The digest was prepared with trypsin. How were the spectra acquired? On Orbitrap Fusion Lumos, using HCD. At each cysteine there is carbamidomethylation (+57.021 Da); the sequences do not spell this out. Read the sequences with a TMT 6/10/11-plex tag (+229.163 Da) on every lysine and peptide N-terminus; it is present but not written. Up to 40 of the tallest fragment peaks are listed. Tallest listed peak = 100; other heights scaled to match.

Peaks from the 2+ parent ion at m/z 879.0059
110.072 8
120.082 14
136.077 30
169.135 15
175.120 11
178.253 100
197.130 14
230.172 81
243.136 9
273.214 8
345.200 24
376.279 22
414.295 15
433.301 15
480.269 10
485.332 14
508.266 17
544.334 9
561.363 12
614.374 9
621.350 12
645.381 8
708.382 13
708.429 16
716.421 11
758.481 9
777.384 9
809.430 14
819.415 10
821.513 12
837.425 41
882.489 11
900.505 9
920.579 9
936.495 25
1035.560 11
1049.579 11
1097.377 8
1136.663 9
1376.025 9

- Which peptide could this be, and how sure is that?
  1) DYLSEVLFQGK - 99%

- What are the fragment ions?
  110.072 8 ?
120.082 14 imm(F)
136.077 30 imm(Y)
169.135 15 ?
175.120 11 ?
178.253 100 ?
197.130 14 ?
230.172 81 intact tag
243.136 9 ?
273.214 8 ?
345.200 24 b1
376.279 22 y1
414.295 15 ?
433.301 15 y2
480.269 10 a2
485.332 14 ?
508.266 17 b2
544.334 9 y3-NH3
561.363 12 y3
614.374 9 ?
621.350 12 b3
645.381 8 ?
708.382 13 b4
708.429 16 y4
716.421 11 ?
758.481 9 ?
777.384 9 ?
809.430 14 a5
819.415 10 b5-H2O
821.513 12 y5
837.425 41 b5
882.489 11 ?
900.505 9 ?
920.579 9 y6
936.495 25 b6
1035.560 11 ?
1049.579 11 b7
1097.377 8 ?
1136.663 9 y8
1376.025 9 ?

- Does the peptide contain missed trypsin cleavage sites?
  No.

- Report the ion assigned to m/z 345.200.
  Identity of m/z 345.200: b1 - the first residue (D), charge 1+.

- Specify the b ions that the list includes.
  b1, b2, b3, b4, b5, b6 and b7.

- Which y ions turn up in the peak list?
  y1, y2, y3, y4, y5, y6 and y8.